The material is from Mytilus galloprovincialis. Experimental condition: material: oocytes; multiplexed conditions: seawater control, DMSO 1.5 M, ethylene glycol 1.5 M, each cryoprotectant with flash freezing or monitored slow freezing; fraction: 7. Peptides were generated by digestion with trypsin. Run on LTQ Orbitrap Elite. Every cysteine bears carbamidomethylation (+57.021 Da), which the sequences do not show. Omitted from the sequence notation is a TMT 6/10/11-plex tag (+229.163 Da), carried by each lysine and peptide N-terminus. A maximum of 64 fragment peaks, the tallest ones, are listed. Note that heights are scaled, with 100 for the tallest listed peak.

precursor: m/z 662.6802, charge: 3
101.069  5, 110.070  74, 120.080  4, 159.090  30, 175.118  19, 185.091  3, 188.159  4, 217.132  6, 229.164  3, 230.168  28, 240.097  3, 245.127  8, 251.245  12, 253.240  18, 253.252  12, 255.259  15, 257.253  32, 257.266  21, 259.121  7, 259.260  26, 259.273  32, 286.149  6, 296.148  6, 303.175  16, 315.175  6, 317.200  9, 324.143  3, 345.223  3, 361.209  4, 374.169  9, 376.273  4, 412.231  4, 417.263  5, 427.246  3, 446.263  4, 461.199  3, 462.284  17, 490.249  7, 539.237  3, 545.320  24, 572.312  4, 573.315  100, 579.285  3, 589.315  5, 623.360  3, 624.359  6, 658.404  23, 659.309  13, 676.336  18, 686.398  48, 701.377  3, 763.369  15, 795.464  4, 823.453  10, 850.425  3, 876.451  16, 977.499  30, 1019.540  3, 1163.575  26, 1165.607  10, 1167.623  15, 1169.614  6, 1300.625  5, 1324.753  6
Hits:
  SQQIHWTLSPFEQR (99%)
Chemical formula: C87[13C]4H137N24[15N]O25 | Monoisotopic mass: 1985.0322 Da | Precursor error: -6.8 ppm | Cleavages seen: 11 of 13 | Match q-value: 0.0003 | Observed mass: 1985.019 Da
Explained peaks:
101.069  5 Imm-Q, 110.070  74 Imm-H, 120.080  4 Imm-F, 159.090  30 Imm-W, 175.118  19 y1, 185.091  3 internal-SP, 188.159  4 ?, 217.132  6 internal-PF-CO, 229.164  3 ?, 230.168  28 intact tag, 240.097  3 ?, 245.127  8 internal-PF, 251.245  12 ?, 253.240  18 ?, 253.252  12 ?, 255.259  15 ?, 257.253  32 ?, 257.266  21 ?, 259.121  7 ?, 259.260  26 ?, 259.273  32 ?, 286.149  6 y2-NH3, 296.148  6 internal-HW-CO, 303.175  16 y2, 315.175  6 ?, 317.200  9 b1, 324.143  3 internal-HW, 345.223  3 ?, 361.209  4 ?, 374.169  9 internal-PFE, 376.273  4 ?, 412.231  4 b5 2+, 417.263  5 a2, 427.246  3 b2-H2O, 446.263  4 ?, 461.199  3 internal-SPFE, 462.284  17 ?, 490.249  7 ?, 539.237  3 ?, 545.320  24 a3, 572.312  4 ?, 573.315  100 b3, 579.285  3 y4, 589.315  5 ?, 623.360  3 ?, 624.359  6 ?, 658.404  23 a4, 659.309  13 y5-NH3, 676.336  18 y5, 686.398  48 b4, 701.377  3 ?, 763.369  15 y6, 795.464  4 a5, 823.453  10 b5, 850.425  3 ?, 876.451  16 y7, 977.499  30 y8, 1019.540  3 ?, 1163.575  26 y9, 1165.607  10 ?, 1167.623  15 ?, 1169.614  6 ?, 1300.625  5 y10, 1324.753  6 ?